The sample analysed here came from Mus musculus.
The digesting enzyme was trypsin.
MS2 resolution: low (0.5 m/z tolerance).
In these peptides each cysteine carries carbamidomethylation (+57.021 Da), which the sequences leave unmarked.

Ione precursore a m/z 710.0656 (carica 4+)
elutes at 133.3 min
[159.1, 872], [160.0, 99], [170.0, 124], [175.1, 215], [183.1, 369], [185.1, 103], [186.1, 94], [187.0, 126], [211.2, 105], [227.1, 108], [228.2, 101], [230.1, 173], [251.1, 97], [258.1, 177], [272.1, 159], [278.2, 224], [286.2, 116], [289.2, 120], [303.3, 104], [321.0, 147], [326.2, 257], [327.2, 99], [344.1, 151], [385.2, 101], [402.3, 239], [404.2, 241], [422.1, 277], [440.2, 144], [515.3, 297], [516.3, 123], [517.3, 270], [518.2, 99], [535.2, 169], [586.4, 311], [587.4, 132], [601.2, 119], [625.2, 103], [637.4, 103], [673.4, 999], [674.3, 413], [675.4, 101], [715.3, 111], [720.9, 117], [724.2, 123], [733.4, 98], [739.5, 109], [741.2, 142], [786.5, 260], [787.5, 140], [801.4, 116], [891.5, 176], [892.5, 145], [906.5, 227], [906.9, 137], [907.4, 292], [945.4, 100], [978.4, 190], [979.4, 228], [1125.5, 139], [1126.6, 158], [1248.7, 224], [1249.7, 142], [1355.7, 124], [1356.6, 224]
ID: DNNLGGAVVWPLDMDDFSGSFCHQR
Match probability: 0.99
Modified residues: only the fixed ones
Chemical formula: C122H177N35O40S2
Calculated monoisotopic mass: 2836.2333 Da
Explained intensity: 27%
Bond coverage: 11 of 24
Protein's organism: Mus musculus
Order taken from the database: D1-N2, L4-W10, P11-L12, D13-M14, G19-C22
Peak labels: [(159.1, "immonium W"), (326.2, "b(3)-H2O"), (906.5, "y(15)++"), (175.1, "y(1)"), (978.4, "y(8)"), (891.5, "y(7)"), (230.1, "b(2)"), (344.1, "b(3)"), (440.2, "y(3)"), (1125.5, "y(9)"), (1355.7, "y(11)"), (724.2, "b(8)-NH3"), (801.4, "y(13)++"), (286.2, "y(2)-NH3 or b(6)++"), (303.3, "y(2)"), (625.2, "b(7)-NH3")]